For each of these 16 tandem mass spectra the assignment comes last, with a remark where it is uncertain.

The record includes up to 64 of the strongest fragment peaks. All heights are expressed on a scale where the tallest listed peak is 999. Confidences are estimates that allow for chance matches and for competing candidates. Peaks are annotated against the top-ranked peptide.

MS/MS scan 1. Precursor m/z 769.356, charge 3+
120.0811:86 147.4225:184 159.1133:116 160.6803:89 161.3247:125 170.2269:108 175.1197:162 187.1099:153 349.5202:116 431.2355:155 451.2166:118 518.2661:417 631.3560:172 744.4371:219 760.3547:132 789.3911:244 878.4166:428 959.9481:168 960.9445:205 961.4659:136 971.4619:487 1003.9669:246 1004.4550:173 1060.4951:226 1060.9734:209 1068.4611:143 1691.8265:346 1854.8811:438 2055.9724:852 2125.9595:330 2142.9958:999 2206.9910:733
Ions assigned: y1 (175.1197) | y4 (431.2355) | y5 (518.2661) | y6 (631.3560) | y7 (744.4371) | y15++ (878.4166) | y16++ (959.9481) | y18++ (1060.4951) | y19 (2206.9910) | b2 (187.1099) | y15-CH4SO (1691.8265) | y16-CH4SO (1854.8811) | y18-CH4SO (2055.9724) | y19-CH4SO (2142.9958) | a2 (159.1133) | Imm-F (120.0811)
Ranked matches: {"VSNSYDM[Oxidation]FMRGEEILSGAQR": "toss-up", "VSNSYDMFM[Oxidation]RGEEILSGAQR": "toss-up"}
Same sequence; the site is what is uncertain.

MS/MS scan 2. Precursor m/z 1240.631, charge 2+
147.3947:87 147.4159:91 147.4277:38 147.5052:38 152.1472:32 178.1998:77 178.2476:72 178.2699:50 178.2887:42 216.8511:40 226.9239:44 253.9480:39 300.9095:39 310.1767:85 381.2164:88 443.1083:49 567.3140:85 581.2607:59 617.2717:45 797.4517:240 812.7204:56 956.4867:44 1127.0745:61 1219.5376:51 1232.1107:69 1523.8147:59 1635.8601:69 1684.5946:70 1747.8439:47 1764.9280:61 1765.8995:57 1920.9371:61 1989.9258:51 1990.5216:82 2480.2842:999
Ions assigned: y2 (310.1767) | y3 (381.2164) | y5 (567.3140) | y14 (1635.8601) | y15 (1764.9280) | b6 (617.2717) | prec-NH3++ (1232.1107)
Ranked matches: {"EVTETGVELSNEERNLLSVAYK": "very likely"}
Theoretical neutral mass: 2479.2442 Da

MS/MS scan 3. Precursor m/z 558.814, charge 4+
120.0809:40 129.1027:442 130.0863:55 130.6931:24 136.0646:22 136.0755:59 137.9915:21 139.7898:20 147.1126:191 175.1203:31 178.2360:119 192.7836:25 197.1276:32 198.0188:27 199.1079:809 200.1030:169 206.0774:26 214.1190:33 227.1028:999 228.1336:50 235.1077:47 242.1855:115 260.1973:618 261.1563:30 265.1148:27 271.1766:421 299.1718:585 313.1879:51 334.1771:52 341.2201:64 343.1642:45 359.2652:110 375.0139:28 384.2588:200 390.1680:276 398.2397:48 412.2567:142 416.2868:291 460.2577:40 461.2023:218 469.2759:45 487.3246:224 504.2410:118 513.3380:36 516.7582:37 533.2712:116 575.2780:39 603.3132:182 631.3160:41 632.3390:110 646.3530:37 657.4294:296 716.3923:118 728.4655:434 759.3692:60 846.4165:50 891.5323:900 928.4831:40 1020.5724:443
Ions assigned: y1 (147.1126) | y2 (261.1563) | y4 (504.2410) | y5 (603.3132) | y6 (716.3923) | b5 (513.3380) | y1-H2O (129.1027) | y1-NH3 (130.0863)
Ranked matches: {"KTGILHADIKPDNILVNENK": "very likely"}
Theoretical neutral mass: 2231.2274 Da

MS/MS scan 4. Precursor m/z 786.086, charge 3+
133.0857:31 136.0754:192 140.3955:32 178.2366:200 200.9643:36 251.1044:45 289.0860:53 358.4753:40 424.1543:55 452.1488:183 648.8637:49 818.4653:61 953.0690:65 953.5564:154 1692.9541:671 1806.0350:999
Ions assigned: y16++ (818.4653) | y17 (1692.9541) | y18 (1806.0350) | b2 (289.0860) | b3 (452.1488) | a3 (424.1543) | Imm-Y (136.0754)
Ranked matches: {"[Acetyl]-MDYVLGGVAALITGNVTPNRPR": "toss-up"}

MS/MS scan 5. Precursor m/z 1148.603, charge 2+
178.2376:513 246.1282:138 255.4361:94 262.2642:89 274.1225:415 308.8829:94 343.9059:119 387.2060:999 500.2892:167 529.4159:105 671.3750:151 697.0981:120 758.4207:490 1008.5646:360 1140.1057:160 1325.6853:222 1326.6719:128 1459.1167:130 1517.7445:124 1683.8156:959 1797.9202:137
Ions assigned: y7 (671.3750) | y8 (758.4207) | y10 (1008.5646) | y13 (1325.6853) | y17 (1683.8156) | b2 (274.1225) | b3 (387.2060) | b4 (500.2892) | a2 (246.1282) | prec-NH3++ (1140.1057)
Ranked matches: {"C[Carbamidomethyl]LLLLGDSVTTDHISPAGSIAR": "very likely"}
Theoretical neutral mass: 2295.1893 Da

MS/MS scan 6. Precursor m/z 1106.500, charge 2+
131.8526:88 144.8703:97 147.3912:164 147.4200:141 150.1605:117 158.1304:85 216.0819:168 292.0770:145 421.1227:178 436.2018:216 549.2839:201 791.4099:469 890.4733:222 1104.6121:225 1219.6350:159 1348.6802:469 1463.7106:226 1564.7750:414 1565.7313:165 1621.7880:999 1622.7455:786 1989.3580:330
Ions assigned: y3 (436.2018) | y4 (549.2839) | y6 (791.4099) | y7 (890.4733) | y9 (1104.6121) | y10 (1219.6350) | y11 (1348.6802) | y12 (1463.7106) | y13 (1564.7750) | y14 (1621.7880) | b2 (292.0770) | b3 (421.1227)
Ranked matches: {"C[Carbamidomethyl]MEGLGTDEDTLVEILC[Carbamidomethyl]TR": "near certain"}
Theoretical neutral mass: 2210.9858 Da

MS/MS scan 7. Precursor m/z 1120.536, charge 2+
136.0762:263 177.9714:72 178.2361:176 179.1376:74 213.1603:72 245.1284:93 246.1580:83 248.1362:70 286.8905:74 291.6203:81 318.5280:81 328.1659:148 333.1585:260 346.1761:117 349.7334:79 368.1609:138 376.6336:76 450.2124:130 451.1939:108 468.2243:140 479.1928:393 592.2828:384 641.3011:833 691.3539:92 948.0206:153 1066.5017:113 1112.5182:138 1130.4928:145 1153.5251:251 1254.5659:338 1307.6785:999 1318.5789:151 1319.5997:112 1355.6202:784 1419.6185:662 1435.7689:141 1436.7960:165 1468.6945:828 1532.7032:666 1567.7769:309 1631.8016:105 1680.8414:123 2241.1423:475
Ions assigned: y2 (246.1580) | y5 (641.3011) | y10 (1130.4928) | y12 (1318.5789) | y13 (1419.6185) | y14 (1532.7032) | y15 (1631.8016) | b3 (333.1585) | y10-CH4SO (1066.5017) | y11-CH4SO (1153.5251) | y13-CH4SO (1355.6202) | y15-CH4SO (1567.7769) | b4-NH3 (479.1928) | b5-NH3 (592.2828) | b6-NH3 (691.3539) | a2 (248.1362) | int. FGY (368.1609) | Imm-Y (136.0762)
Ranked matches: {"QFGYLVLTTSGGIM[Oxidation]DHEEAR": "very likely"}
Theoretical neutral mass: 2239.0579 Da

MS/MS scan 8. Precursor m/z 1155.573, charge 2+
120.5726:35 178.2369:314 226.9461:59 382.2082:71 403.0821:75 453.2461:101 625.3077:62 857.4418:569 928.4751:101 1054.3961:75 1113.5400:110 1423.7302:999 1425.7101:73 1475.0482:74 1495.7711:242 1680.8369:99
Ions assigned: y9 (857.4418) | y10 (928.4751) | y13 (1113.5400) | y17 (1423.7302) | int. PVGGA (382.2082) | int. PVGGAA (453.2461)
Ranked matches: {"LSSM[Oxidation]PVGGAAPAAAGGAAPAAAAAEEK": "toss-up"}

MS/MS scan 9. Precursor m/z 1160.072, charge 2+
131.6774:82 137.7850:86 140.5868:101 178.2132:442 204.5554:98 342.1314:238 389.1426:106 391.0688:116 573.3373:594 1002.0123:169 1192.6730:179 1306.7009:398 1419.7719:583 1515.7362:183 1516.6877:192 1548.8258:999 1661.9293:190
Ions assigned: y5 (573.3373) | y11 (1306.7009) | y12 (1419.7719) | y13 (1548.8258) | y14 (1661.9293) | y17++ (1002.0123) | int. PDE (342.1314)
Ranked matches: {"DSNPDEIEIDFETLKPSTLR": "very likely"}
Theoretical neutral mass: 2318.1278 Da

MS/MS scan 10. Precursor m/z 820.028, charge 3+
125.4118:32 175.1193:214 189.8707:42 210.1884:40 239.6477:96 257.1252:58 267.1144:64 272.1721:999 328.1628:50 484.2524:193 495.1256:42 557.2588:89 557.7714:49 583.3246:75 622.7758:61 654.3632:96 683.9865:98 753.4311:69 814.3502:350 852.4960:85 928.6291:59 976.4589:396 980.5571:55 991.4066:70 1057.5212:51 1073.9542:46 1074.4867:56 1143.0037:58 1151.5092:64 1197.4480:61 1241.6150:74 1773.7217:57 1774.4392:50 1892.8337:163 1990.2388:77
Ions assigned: y1 (175.1193) | y3++ (239.6477) | y16 (1892.8337) | b8 (976.4589) | b9++ (557.2588) | b10++ (622.7758) | y18-NH3++ (1073.9542) | a2 (267.1144) | prec-NH3+++ (814.3502)
Ranked matches: {"MYDRPLAEHMC[Carbamidomethyl]SETSGDFRR": "very likely"}
Theoretical neutral mass: 2457.0624 Da

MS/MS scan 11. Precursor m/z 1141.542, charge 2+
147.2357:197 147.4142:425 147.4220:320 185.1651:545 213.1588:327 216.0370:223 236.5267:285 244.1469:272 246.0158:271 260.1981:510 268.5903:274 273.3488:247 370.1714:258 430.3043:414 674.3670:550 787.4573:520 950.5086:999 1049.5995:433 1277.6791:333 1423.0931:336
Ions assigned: y2 (260.1981) | y4 (430.3043) | y6 (674.3670) | y7 (787.4573) | y8 (950.5086) | y9 (1049.5995) | y11 (1277.6791) | b2 (213.1588) | a2 (185.1651)
Ranked matches: {"IVNDDGM[Oxidation]EDLDVYIEDGIIK": "very likely"}
Theoretical neutral mass: 2281.0672 Da

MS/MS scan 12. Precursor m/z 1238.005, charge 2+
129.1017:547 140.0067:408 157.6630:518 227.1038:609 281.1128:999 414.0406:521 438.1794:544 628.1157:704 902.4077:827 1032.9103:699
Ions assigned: y2 (281.1128) | b7 (902.4077) | b18-NH3++ (1032.9103)
Ranked matches: {"EEKKEEEPEESDDDMGFGLFD": "toss-up"}

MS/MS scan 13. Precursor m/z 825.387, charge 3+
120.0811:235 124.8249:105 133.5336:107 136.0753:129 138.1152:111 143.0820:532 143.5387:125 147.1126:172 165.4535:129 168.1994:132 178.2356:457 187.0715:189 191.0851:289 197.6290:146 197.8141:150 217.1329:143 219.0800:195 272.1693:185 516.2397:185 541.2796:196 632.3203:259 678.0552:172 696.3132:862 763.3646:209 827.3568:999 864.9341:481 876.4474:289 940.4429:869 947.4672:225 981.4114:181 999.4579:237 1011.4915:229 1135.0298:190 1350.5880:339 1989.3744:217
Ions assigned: y2 (272.1693) | y5 (696.3132) | y6 (827.3568) | y7 (940.4429) | y8 (1011.4915) | b13 (1350.5880) | y5-CH4SO (632.3203) | b10-H2O (999.4579) | int. EG (187.0715) | Imm-F (120.0811) | Imm-Y (136.0753)
Ranked matches: {"VVHTYEGSGSFGELALMYNM[Oxidation]PR": "very likely"}
Theoretical neutral mass: 2473.1406 Da

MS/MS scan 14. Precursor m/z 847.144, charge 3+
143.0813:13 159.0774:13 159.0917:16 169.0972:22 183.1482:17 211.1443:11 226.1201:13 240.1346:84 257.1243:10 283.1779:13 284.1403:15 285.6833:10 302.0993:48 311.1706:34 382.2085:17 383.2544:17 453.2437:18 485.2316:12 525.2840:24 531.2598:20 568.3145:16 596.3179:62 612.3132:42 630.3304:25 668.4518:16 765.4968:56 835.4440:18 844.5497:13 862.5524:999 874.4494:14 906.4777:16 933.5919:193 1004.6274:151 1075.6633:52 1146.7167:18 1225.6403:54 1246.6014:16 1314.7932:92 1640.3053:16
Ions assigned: y6 (668.4518) | y7 (765.4968) | y7++ (383.2544) | y8 (862.5524) | y9 (933.5919) | y10 (1004.6274) | y11 (1075.6633) | y14 (1314.7932) | b6 (630.3304) | b12 (1225.6403) | b2-H2O (169.0972) | b3-H2O (226.1201) | b6-H2O (612.3132) | int. AA (143.0813) | int. PL-CO (183.1482) | int. PL (211.1443) | int. AAP (240.1346) | int. WP (284.1403) | int. AAPA (311.1706) | int. PAAAA (382.2085) | int. PAAAAA (453.2437) | int. PWLGA (525.2840) | int. PWLGAA (596.3179) | Imm-W (159.0917)
Ranked matches: {"VSGVTWPWLGAAPAAAAAPPLVLAPR": "very likely"}
Theoretical neutral mass: 2538.4111 Da

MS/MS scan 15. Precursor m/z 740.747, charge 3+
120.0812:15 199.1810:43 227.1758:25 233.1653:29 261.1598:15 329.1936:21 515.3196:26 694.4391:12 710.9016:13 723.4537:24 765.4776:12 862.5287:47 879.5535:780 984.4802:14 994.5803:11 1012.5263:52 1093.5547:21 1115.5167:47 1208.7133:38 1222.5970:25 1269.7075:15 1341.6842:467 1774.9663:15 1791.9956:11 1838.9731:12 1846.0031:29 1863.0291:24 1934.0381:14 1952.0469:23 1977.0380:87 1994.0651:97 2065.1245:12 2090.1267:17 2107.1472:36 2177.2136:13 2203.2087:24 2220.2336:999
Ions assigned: y3 (329.1936) | y8 (879.5535) | y9 (994.5803) | y11 (1208.7133) | y13++ (710.9016) | y16 (1791.9956) | y17 (1863.0291) | y18 (1994.0651) | y19 (2107.1472) | b2 (227.1758) | b9 (1012.5263) | b12 (1341.6842) | y6-NH3 (694.4391) | y7-NH3 (765.4776) | y8-NH3 (862.5287) | y16-NH3 (1774.9663) | y17-NH3 (1846.0031) | y18-NH3 (1977.0380) | y19-NH3 (2090.1267) | a2 (199.1810) | prec (2220.2336)
Ranked matches: {"IIMATNRPDTLDPALLRPGR": "very likely"}
Theoretical neutral mass: 2219.2209 Da

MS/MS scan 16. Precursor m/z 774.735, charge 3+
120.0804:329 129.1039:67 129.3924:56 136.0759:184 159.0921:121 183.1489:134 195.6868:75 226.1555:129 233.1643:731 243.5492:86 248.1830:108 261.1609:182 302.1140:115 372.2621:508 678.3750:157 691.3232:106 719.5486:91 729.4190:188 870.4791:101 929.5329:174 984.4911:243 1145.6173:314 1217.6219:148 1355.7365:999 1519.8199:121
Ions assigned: y3 (372.2621) | y6 (729.4190) | y8 (929.5329) | y10 (1145.6173) | y12 (1355.7365) | y12++ (678.3750) | b2 (261.1609) | y1-H2O (129.1039) | a2 (233.1643) | int. PK (226.1555) | int. DW (302.1140) | Imm-F (120.0804) | Imm-Y (136.0759) | Imm-W (159.0921)
Ranked matches: {"LFEDWIYPLSETVLEDPKK": "very likely"}
Theoretical neutral mass: 2321.1831 Da

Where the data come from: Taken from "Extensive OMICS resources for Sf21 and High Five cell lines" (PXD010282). Organisms in this study: Spodoptera frugiperda and Trichoplusia ni. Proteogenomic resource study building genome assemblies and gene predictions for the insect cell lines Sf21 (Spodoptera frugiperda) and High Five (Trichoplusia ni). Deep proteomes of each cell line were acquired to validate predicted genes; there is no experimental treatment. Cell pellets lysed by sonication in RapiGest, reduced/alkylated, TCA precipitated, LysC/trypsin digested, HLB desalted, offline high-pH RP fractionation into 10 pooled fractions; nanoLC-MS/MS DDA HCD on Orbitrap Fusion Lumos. Digestion of the proteins employed trypsin. Processing: isotope clusters collapsed and converted to charge 1; other peaks left as measured.